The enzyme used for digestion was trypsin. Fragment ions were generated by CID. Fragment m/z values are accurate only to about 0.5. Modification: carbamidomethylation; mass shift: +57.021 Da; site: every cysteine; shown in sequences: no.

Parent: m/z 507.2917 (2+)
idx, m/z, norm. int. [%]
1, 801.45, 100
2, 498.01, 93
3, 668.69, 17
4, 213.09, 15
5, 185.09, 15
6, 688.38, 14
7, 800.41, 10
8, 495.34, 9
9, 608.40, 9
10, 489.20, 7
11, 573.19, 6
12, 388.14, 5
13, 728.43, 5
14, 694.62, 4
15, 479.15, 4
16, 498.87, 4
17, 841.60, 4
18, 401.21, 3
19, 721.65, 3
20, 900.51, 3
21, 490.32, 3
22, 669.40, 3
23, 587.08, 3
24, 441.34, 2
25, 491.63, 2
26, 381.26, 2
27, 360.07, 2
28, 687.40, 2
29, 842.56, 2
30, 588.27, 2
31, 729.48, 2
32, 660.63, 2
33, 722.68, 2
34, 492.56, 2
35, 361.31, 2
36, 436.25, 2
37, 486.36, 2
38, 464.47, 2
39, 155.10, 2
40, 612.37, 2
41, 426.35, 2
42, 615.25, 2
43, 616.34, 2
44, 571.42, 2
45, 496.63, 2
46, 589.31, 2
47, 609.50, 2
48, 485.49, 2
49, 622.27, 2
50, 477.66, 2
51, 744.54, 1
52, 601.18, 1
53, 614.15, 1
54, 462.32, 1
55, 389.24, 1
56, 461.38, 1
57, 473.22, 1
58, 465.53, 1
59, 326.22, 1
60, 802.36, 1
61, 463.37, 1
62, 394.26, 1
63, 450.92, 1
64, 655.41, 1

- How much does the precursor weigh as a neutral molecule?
  The m/z less the proton mass (1.00728), all multiplied by 2, is 1012.569 Da.

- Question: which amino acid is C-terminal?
  Residue: lysine (K).

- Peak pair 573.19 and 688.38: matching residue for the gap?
  It works out to 115.19, which fits aspartate (D) (residue mass 115.03).

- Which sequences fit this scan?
  IVIDFGVDK[Label:13C(6)15N(2)]
Reliability: firm, 99%

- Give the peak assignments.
  y7 (801.45), prec-H2O++ (498.01), b2 (213.09), a2 (185.09), y6 (688.38), y5 (573.19), b8-H2O (841.60), y7++ (401.21), y8 (900.51), b4 (441.34), b8-H2O iso1 (842.56), y7 iso1 (802.36)

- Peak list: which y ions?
  y5, y6, y7 and y8.